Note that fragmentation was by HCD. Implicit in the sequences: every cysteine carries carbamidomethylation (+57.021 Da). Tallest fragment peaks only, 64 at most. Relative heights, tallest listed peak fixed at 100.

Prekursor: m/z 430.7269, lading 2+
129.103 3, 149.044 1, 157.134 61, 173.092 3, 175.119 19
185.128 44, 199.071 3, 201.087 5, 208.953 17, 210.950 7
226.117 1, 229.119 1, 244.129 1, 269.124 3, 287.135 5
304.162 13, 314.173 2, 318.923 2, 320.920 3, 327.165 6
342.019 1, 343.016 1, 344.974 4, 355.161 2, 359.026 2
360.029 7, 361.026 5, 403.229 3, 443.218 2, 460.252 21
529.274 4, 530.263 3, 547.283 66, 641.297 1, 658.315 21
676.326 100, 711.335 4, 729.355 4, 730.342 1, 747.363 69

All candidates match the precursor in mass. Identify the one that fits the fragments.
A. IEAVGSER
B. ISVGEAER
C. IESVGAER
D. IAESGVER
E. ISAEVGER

Candidate D.

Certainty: 0.99
Fragment annotation: {"157.13": "a_2", "173.09": "internal AE-CO", "175.12": "y_1", "185.13": "b_2", "201.09": "internal AE", "226.12": "internal SGV-H2O", "229.12": "internal VE", "244.13": "internal SGV", "287.14": "y_2-NH3", "304.16": "y_2", "314.17": "b_3", "403.23": "y_3", "460.25": "y_4", "529.27": "y_5-H2O", "547.28": "y_5", "658.32": "y_6-H2O", "676.33": "y_6", "729.36": "y_7-H2O", "730.34": "y_7-NH3", "747.36": "y_7"}